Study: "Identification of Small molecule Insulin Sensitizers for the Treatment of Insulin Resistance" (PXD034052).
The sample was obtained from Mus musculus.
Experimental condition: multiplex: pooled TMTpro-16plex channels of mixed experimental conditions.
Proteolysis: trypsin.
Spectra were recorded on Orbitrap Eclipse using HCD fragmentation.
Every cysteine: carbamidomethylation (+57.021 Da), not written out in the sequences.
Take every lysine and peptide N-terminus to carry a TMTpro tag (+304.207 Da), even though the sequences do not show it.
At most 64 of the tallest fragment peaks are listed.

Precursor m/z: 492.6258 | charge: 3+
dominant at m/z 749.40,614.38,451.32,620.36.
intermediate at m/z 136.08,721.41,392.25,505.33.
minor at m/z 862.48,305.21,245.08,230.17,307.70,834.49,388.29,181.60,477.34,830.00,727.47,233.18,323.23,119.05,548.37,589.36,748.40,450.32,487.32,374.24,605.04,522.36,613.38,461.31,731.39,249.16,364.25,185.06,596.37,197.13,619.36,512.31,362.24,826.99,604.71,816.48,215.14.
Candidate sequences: {"SIDEIYK": 0.99}
Chemical formula: C55[13C]14H112N10[15N]4O20 | Monoisotopic mass: 1474.8528 Da | Share of listed intensity explained: 89% | Backbone bonds with an ion: 6 of 6 | Source protein: COP9 signalosome complex subunit 5 (Cops5, O35864) | Protein positions: 24-30 | Protein's organism: Mus musculus | Observed mass: 1474.856 Da | Residues whose order the peaks leave open: none
Fragment ions: {"136.08": "Imm-Y", "245.08": "internal DE", "305.21": "cleaved tag", "307.70": "y2(2+)", "364.25": "a1", "392.25": "b1", "451.32": "y1", "477.34": "a2", "487.32": "b2-H2O", "505.33": "b2", "596.37": "y2-H2O", "614.38": "y2", "620.36": "b3", "721.41": "a4", "727.47": "y3", "731.39": "b4-H2O", "749.40": "b4", "834.49": "a5", "862.48": "b5"}